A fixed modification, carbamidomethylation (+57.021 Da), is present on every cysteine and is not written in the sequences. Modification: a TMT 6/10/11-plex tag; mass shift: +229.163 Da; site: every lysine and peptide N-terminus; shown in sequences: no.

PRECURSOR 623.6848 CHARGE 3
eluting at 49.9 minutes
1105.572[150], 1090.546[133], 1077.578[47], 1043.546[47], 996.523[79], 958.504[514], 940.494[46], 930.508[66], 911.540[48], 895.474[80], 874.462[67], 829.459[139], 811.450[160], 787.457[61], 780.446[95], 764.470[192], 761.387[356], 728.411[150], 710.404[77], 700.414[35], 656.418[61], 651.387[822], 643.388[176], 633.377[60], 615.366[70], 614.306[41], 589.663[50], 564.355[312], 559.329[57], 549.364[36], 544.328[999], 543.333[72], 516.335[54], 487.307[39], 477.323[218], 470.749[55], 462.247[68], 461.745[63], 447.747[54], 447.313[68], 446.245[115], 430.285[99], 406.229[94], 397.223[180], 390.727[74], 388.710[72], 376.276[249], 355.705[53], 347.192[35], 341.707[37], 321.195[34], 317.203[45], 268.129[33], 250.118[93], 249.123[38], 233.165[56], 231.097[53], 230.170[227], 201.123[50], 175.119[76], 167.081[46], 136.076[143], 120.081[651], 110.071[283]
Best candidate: SLNPSTEFISSTK - 99%
PTMs: only the fixed ones
Formula: C77[13C]8H139N17[15N]2O27
Calculated monoisotopic mass: 1868.0297 Da
Intensity explained: 62%
Cleavages seen: 11 of 12
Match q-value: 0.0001
Observed mass: 1868.033 Da
Order taken from the database: P4-S5
Annotation: {"y1": 376.28, "y2": 477.32, "y3": 564.36, "y4": 651.39, "y5": 764.47, "y6": 911.54, "b1": 317.20, "b2": 430.29, "b3": 544.33, "b5": 728.41, "b6": 829.46, "b7": 958.50, "b8": 1105.57, "y4-H2O": 633.38, "b5-H2O": 710.40, "b6-H2O": 811.45, "b7-H2O": 940.49, "a3": 516.34, "a5": 700.41, "a7": 930.51, "a8": 1077.58, "internal IS": 201.12, "internal TE": 231.10, "F immonium": 120.08, "cleaved tag": 230.17}

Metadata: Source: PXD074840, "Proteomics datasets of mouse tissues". The specimen is from Mus musculus. The sample: strain: C57BL/6N; sex: male and female mixed in TMT set. The proteins were cleaved with trypsin. Instrument: Orbitrap Exploris 240 (fragmentation by HCD).